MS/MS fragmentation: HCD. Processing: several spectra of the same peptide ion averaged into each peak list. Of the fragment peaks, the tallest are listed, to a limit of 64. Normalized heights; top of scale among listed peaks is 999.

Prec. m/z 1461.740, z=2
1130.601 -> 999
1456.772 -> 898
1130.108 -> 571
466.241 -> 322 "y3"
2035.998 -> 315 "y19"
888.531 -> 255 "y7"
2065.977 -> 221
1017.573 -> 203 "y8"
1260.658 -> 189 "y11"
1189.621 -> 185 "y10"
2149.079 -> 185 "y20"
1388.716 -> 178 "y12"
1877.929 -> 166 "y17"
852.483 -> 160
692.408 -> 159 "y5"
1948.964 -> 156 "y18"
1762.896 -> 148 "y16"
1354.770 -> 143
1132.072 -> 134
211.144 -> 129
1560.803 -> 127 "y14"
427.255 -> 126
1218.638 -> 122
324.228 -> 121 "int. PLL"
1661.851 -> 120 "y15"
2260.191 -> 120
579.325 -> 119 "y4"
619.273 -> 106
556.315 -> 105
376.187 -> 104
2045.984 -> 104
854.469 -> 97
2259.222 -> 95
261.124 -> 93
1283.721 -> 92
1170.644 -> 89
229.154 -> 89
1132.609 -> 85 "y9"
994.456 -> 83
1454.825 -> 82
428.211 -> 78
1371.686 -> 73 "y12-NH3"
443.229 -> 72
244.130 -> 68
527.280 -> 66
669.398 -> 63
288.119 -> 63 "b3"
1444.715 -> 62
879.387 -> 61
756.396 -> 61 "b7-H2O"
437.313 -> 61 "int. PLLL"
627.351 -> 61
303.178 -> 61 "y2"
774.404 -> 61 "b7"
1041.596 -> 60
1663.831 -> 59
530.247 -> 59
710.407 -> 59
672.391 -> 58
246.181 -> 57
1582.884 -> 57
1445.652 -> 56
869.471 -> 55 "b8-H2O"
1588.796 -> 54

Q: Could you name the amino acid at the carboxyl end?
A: R = arginine.

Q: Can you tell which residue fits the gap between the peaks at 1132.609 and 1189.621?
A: Subtraction gives 57.012, which matches the residue mass of glycine (G) (57.021).

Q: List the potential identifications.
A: AESYPLLLSADTTTAQAGDEPVLIYQR
Certainty: 99%

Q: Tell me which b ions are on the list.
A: b3 and b7.

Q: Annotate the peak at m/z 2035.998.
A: Identity of m/z 2035.998: y19 - the last 19 residues (SADTTTAQAGDEPVLIYQR), charge 1+.